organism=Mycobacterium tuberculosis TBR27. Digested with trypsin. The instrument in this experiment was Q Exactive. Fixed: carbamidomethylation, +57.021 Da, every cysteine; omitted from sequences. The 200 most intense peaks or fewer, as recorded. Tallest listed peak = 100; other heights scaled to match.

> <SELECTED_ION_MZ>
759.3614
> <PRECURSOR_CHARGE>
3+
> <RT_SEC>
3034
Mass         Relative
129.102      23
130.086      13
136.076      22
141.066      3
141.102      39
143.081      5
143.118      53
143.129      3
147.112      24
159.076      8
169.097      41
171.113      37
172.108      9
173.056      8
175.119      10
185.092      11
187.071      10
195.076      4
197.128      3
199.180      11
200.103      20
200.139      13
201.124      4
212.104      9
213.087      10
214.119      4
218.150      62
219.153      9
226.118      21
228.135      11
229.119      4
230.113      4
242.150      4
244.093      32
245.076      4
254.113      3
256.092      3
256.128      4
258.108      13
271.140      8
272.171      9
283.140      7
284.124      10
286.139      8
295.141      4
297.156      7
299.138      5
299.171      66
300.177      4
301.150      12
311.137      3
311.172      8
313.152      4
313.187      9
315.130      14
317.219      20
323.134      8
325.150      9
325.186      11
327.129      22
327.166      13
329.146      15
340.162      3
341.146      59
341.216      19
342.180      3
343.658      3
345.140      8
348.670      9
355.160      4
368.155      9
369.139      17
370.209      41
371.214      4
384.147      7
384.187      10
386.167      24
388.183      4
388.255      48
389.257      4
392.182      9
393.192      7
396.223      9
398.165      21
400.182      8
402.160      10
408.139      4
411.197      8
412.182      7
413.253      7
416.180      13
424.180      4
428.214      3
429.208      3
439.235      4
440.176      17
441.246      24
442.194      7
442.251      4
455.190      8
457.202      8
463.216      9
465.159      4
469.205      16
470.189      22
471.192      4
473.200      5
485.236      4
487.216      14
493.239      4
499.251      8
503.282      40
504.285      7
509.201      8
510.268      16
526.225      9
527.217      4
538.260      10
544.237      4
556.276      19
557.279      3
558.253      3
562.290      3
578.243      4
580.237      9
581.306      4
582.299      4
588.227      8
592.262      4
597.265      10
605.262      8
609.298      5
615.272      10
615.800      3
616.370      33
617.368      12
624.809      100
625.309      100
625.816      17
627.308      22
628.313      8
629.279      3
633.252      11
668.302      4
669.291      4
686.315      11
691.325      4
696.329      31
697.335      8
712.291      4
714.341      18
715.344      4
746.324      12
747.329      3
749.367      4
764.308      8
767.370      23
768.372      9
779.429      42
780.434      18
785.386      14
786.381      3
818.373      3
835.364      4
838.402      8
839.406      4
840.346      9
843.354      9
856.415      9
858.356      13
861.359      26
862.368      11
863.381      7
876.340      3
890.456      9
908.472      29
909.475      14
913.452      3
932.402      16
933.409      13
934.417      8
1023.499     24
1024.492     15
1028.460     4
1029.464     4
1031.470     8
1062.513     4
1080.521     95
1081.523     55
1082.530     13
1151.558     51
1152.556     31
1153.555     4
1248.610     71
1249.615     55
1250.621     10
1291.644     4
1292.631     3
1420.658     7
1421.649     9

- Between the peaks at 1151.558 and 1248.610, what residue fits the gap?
  Observed 97.052, residue mass 97.053, matched to proline (P).

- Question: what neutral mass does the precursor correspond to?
  2275.062 Da. Working: subtract the proton mass 1.00728 from the m/z, then multiply by 3.

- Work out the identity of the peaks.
  129.102: y1-H2O | 130.086: y1-NH3 | 136.076: Y immonium | 141.066: int(AS-H2O) | 141.102: int(PA-CO) | 143.081: int(AA) | 143.118: a2 | 147.112: y1 | 159.076: int(AS) | 169.097: int(PA) | 171.113: b2 | 172.108: int(QA-CO) | 173.056: int(GD) | 185.092: int(DP-CO) | 187.071: int(AD) | 200.103: int(QA) | 200.139: y2-H2O | 201.124: y2-NH3 | 212.104: int(ASA-H2O) | 213.087: int(DP) | 218.150: y2 | 219.153: y2 M+1 | 226.118: int(PAG) | 228.135: int(VQ) | 229.119: int(LD) | 230.113: int(ASA) | 242.150: int(AVA) | 244.093: int(AGD) | 245.076: int(DE) | 258.108: int(AAD) | 271.140: int(QAA) | 284.124: int(DPA) | 286.139: int(DAV) | 299.171: b3 | 300.177: b3 M+1 | 301.150: int(ASAA) | 315.130: int(AAGD) | 317.219: y3 | 329.146: int(AADA) | 341.146: int(AGDP) | 345.140: int(ADAS) | 370.209: b4 | 371.214: b4 M+1 | 386.167: int(QAAD) | 388.255: y4 | 389.257: y4 M+1 | 392.182: int(YLD) | 408.139: int(DEY) | 413.253: a5 | 441.246: b5 | 442.251: b5 M+1 | 463.216: int(YLDA) | 465.159: int(GDEY) | 470.189: int(PAGDE) | 471.192: int(PAGDE) M+1 | 503.282: y5 | 504.285: y5 M+1 | 538.260: b6-H2O | 556.276: b6 | 557.279: b6 M+1 | 609.298: b7-H2O | 615.800: y12-H2O(2+) | 616.370: y6 | 617.368: y6 M+1 | 624.809: y12(2+) | 625.309: y12(2+) M+1 | 625.816: y12(2+) M+2 | 627.308: b7 | 628.313: b7 M+1 | 633.252: int(PAGDEY) | 696.329: b8-H2O | 697.335: b8-H2O M+1 | 714.341: b8 | 715.344: b8 M+1 | 767.370: b9-H2O | 768.372: b9-H2O M+1 | 779.429: y7 | 780.434: y7 M+1 | 785.386: b9 | 786.381: b9 M+1 | 838.402: b10-H2O | 839.406: b10-H2O M+1 | 856.415: b10 | 890.456: y8-H2O | 908.472: y8 | 909.475: y8 M+1 | 1023.499: y9 | 1024.492: y9 M+1 | 1028.460: b12 | 1029.464: b12 M+1 | 1062.513: y10-H2O | 1080.521: y10 | 1081.523: y10 M+1 | 1082.530: y10 M+2 | 1151.558: y11 | 1152.556: y11 M+1 | 1153.555: y11 M+2 | 1248.610: y12 | 1249.615: y12 M+1 | 1250.621: y12 M+2 | 1420.658: y14 | 1421.649: y14 M+1

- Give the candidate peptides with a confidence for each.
  1) AVQAADASAAGDPAGDEYLDAVAK [99%]